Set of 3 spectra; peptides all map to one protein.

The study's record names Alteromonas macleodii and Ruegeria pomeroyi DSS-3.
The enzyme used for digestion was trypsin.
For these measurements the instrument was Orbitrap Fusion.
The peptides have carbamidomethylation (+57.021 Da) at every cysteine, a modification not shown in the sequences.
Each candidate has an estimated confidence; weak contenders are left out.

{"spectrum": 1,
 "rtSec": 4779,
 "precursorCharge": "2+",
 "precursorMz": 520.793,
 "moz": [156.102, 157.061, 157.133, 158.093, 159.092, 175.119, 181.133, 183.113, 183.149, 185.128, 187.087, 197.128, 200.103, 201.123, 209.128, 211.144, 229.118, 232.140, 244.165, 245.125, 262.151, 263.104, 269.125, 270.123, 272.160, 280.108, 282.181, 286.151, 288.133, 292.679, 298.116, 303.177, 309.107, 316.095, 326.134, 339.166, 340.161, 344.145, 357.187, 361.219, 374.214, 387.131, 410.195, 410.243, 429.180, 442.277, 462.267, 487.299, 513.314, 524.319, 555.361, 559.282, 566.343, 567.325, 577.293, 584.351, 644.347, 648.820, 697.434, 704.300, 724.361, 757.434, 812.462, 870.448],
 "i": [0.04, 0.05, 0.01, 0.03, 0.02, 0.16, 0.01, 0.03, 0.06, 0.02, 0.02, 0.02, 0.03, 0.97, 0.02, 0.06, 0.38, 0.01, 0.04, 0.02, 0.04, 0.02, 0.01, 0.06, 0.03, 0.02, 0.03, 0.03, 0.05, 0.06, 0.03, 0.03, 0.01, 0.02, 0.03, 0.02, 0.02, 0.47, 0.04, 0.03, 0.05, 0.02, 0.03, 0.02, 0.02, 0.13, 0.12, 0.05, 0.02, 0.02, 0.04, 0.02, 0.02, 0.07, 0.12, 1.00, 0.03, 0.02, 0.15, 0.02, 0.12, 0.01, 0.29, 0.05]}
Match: DIDIPLAQR
Estimated confidence: 0.90
Annotation:
y1: 175.119
y2: 303.177
y3: 374.214
y4: 487.299
y5: 584.351
y5++: 292.679
y6: 697.434
y7: 812.462
b2: 229.118
b3: 344.145
y1-NH3: 158.093
y2-NH3: 286.151
y3-NH3: 357.187
y5-NH3: 567.325
b3-H2O: 326.134
a2: 201.123
internal-LA-CO: 157.133
internal-IP-CO: 183.149
internal-LA: 185.128
internal-AQ: 200.103
internal-IP: 211.144
internal-PLA: 282.181
Looks chimeric with: EWFDTVSR/2 at m/z 520.25, with y2 262.151, y3 361.219, y4 462.267, y5 577.293, y6 724.361

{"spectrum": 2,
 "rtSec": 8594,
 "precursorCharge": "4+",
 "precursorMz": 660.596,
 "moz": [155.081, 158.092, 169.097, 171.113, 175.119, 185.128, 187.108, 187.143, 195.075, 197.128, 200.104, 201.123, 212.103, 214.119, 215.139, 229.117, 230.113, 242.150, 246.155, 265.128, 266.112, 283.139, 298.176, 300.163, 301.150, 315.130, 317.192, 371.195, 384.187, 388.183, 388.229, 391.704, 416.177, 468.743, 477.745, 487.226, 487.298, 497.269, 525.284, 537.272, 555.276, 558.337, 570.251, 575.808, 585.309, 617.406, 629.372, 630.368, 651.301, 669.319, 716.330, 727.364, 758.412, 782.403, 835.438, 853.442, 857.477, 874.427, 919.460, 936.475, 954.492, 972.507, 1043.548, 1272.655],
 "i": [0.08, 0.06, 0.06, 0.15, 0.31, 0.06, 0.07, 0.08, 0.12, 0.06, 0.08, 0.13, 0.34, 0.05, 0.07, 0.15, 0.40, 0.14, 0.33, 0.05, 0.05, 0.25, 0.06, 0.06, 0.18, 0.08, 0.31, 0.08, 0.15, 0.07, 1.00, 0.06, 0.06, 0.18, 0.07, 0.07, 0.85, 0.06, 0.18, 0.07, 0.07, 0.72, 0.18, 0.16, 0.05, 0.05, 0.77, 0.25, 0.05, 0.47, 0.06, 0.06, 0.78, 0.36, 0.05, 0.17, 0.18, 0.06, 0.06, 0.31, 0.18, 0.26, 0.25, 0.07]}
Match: NPATGEVLATLTQATQADVEAAVAAAR
Estimated confidence: 0.99
Annotation:
y1: 175.119
y2: 246.155
y3: 317.192
y4: 388.229
y5: 487.298
y6: 558.337
y7: 629.372
y8: 758.412
y9: 857.477
y10: 972.507
y11: 1043.548
y13: 1272.655
b2: 212.103
b3: 283.139
b4: 384.187
b6: 570.251
b7: 669.319
b8: 782.403
b9: 853.442
b10: 954.492
y1-NH3: 158.092
y3-NH3: 300.163
y8-NH3++: 371.195
y15-H2O++: 727.364
b2-NH3: 195.075
b3-H2O: 265.128
b3-NH3: 266.112
b7-H2O: 651.301
b9-H2O: 835.438
b10-H2O: 936.475
internal-PA: 169.097
internal-AV: 171.113
internal-LA: 185.128
internal-TL-CO: 187.143
internal-TL-H2O: 197.128
internal-QA: 200.104
internal-EV-CO: 201.123
internal-AAA: 214.119
internal-TL: 215.139
internal-EV: 229.117
internal-TQ: 230.113
internal-AAV: 242.150
internal-TQA: 301.150
internal-QAD: 315.130
internal-TQAD: 416.177
internal-PATGEV: 555.276

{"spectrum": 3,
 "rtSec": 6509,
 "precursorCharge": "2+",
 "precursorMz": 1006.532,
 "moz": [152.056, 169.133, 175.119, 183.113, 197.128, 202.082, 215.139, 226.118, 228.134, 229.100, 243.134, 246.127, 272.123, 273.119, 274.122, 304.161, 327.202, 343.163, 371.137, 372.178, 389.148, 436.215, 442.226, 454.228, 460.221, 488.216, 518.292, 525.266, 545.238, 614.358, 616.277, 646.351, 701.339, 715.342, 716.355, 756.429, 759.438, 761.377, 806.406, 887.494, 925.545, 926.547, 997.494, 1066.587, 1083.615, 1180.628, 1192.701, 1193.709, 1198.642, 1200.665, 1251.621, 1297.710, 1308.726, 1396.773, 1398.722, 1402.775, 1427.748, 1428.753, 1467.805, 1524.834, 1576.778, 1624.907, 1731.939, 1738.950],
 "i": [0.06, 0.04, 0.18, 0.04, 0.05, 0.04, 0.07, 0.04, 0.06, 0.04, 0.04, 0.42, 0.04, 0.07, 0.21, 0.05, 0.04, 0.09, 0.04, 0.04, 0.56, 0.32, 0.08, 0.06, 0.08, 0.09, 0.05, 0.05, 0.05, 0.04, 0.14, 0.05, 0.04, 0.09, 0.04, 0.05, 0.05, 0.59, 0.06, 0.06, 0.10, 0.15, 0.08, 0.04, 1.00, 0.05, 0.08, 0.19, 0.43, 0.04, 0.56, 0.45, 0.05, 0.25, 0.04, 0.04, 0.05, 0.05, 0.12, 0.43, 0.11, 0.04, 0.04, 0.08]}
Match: CIDVGAVVDPVQLQTIER
Estimated confidence: 0.99
Annotation:
y1: 175.119
y2: 304.161
y4: 518.292
y5: 646.351
y6: 759.438
y7: 887.494
y9: 1083.615
y10: 1198.642
y11: 1297.710
y12: 1396.773
y13: 1467.805
y14: 1524.834
b2: 274.122
b3: 389.148
b4: 488.216
b5: 545.238
b6: 616.277
b7: 715.342
y9-NH3: 1066.587
y10-H2O: 1180.628
b3-H2O: 371.137
a2: 246.127
a4: 460.221
internal-PV-CO: 169.133
internal-PV: 197.128
internal-TI: 215.139
internal-VQ: 228.134
internal-IE: 243.134
internal-DVG: 272.123
internal-VGAV: 327.202
internal-DVGA: 343.163

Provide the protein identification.
Aldehyde dehydrogenase family protein (SPO3368, Q5LN44, Ruegeria pomeroyi).

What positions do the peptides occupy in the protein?
NPATGEVLATLTQATQADVEAAVAAAR (52-78), DIDIPLAQR (127-135), CIDVGAVVDPVQLQTIER (333-350).

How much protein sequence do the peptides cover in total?
54 of 777 residues (7%).